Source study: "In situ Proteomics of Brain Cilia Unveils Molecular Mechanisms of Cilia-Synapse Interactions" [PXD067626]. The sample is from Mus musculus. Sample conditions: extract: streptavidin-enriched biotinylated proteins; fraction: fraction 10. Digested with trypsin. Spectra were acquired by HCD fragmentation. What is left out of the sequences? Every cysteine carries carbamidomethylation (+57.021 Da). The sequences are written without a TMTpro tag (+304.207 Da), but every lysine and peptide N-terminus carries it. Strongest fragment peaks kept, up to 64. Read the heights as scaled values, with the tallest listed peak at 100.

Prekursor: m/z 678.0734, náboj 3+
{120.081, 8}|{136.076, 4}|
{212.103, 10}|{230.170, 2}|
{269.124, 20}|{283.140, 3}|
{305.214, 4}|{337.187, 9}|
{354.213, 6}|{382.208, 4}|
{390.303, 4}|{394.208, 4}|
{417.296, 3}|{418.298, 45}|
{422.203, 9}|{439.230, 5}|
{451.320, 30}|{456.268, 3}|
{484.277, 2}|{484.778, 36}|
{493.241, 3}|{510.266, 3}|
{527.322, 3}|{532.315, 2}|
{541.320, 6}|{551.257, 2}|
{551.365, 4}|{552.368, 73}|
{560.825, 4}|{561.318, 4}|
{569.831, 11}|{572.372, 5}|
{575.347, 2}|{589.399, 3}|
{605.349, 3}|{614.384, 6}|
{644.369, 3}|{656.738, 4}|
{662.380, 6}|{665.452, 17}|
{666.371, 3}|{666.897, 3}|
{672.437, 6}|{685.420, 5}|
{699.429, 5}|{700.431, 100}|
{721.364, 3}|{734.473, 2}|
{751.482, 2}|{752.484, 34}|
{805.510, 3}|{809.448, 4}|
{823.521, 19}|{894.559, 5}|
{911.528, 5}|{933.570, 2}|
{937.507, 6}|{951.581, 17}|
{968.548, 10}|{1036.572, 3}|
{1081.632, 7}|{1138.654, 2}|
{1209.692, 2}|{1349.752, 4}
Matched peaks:
| m/z | ion |
|---|---|
| 451.320 | y1 |
| 552.368 | y2 |
| 665.452 | y3 |
| 752.484 | y4 |
| 823.521 | y5 |
| 894.559 | y6 |
| 951.581 | y7 |
| 666.897 | y11^2+ |
| 418.298 | b1 |
| 572.372 | b3 |
| 700.431 | b4 |
| 911.528 | b6 |
| 968.548 | b7 |
| 1081.632 | b8 |
| 1138.654 | b9 |
| 1209.692 | b10 |
| 734.473 | y4-H2O |
| 805.510 | y5-H2O |
| 933.570 | y7-H2O |
| 1349.752 | b12-H2O |
| 390.303 | a1 |
| 672.437 | a4 |
| 212.103 | internal PN |
| 269.124 | internal PNG |
| 283.140 | internal PGQ |
| 382.208 | internal PNGL |
| 439.230 | internal PNGLG |
| 510.266 | internal PNGLGA |
| 551.257 | internal PGQPNG |
| 305.214 | tag ion |
Assignment: LPGQPNGLGAASITK
Chance of being right: 99%
PTMs: only the fixed ones | Molecular formula: C78[13C]14H156N20[15N]4O26 | Theoretical neutral mass: 2031.1974 Da | Precursor mass error: +0.5 ppm | Intensity explained: 71% | Protein match: F-box/LRR-repeat protein 16 (Fbxl16, A2RT62) | Organism: Mus musculus | Stretches of unproven order: P2-G3, P5-N6
Further peaks fit a co-eluting peptide: GVNSFQVYM(+15.99)AYK, charge 3, m/z 677.70; its peaks: b3 575.347, y2 614.384, b4 662.380, y3 685.420, b5 809.448, b6 937.507, b7 1036.572